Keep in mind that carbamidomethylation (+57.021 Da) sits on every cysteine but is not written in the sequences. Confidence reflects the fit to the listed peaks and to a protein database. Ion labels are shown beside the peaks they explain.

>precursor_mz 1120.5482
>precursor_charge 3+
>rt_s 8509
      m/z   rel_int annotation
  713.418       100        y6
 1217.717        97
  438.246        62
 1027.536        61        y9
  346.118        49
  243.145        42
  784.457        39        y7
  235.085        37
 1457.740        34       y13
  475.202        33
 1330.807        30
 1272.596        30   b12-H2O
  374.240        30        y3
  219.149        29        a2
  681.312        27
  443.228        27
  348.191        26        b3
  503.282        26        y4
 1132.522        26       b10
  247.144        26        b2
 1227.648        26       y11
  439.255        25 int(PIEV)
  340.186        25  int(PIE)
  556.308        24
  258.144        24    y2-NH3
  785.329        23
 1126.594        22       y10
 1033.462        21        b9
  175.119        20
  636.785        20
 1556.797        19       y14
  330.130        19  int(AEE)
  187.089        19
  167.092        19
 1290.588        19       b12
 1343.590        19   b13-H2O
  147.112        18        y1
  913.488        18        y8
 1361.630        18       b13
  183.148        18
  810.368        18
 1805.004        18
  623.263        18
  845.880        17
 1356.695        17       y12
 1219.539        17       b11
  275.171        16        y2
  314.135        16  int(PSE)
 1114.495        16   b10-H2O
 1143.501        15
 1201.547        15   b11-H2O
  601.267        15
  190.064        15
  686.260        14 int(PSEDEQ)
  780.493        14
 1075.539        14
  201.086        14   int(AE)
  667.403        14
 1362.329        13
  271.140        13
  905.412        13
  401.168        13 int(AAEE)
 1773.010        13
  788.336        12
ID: VFTPSEDEQVSAAEEALVTETVNEAPIEVQK
Match probability: 99%
Mods: none
Molecular formula: C145H231N35O56
Monoisotopic mass: 3358.6304 Da
Precursor error: -2.3 ppm
Intensity explained: 52%
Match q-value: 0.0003
Observed mass: 3358.623 Da

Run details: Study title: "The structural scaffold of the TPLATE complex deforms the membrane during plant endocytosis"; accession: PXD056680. The biological source of the sample is Arabidopsis thaliana. Protease used: trypsin.